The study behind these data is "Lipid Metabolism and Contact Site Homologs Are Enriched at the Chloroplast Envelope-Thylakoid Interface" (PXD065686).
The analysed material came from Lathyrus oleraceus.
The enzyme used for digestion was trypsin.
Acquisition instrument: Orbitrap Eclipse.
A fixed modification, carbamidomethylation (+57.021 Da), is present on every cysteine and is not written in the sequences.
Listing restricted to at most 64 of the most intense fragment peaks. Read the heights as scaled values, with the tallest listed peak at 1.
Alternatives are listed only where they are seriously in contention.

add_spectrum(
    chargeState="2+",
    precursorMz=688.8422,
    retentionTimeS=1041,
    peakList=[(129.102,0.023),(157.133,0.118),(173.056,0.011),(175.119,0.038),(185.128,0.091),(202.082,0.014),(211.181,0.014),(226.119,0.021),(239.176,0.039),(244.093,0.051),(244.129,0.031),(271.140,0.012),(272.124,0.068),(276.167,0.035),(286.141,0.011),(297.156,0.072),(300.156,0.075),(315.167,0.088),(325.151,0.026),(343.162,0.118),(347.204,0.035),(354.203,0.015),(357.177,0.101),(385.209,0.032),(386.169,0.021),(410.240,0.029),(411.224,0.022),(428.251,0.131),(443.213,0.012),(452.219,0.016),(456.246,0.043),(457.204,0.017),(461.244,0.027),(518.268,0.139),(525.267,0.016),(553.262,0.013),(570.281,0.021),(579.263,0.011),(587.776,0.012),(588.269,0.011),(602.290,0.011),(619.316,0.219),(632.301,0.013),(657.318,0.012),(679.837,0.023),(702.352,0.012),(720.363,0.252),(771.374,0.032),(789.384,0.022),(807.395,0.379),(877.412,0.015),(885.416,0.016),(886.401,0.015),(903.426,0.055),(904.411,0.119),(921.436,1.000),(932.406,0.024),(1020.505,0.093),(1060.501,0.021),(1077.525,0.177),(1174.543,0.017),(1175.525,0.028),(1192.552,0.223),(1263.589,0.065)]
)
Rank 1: IADGVNSTTGNATR (prob. 99%)
Monoisotopic mass: 1375.6692 Da; Mass error: +0.5 ppm; Share of listed intensity explained: 87%; Cleavages seen: 13 of 13; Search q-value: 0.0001; Protein: Thylakoid lumenal 15 kDa protein 1, chloroplastic (KIW84_053625, A0A9D4WT81); Protein positions: 200-213; Order taken from the database: none
Peak annotations:
a2	157.133
internal-DG	173.056
y1	175.119
b2	185.128
internal-NS	202.082
internal-ADG	244.093
internal-GVN	271.140
internal-DGV	272.124
y2	276.167
b3	300.156
internal-ADGV	343.162
y3	347.204
b4	357.177
internal-DGVN	386.169
a5	428.251
y9-H2O++	452.219
b5	456.246
y4	461.244
y5	518.268
b6-NH3	553.262
b6	570.281
y12-H2O++	587.776
y12-NH3++	588.269
y6-NH3	602.290
y6	619.316
y13++	632.301
b7	657.318
precursor-H2O++	679.837
y7-H2O	702.352
y7	720.363
y8-H2O	789.384
y8	807.395
y9-H2O	903.426
y9-NH3	904.411
y9	921.436
y10	1020.505
y11-NH3	1060.501
y11	1077.525
y12-H2O	1174.543
y12-NH3	1175.525
y12	1192.552
y13	1263.589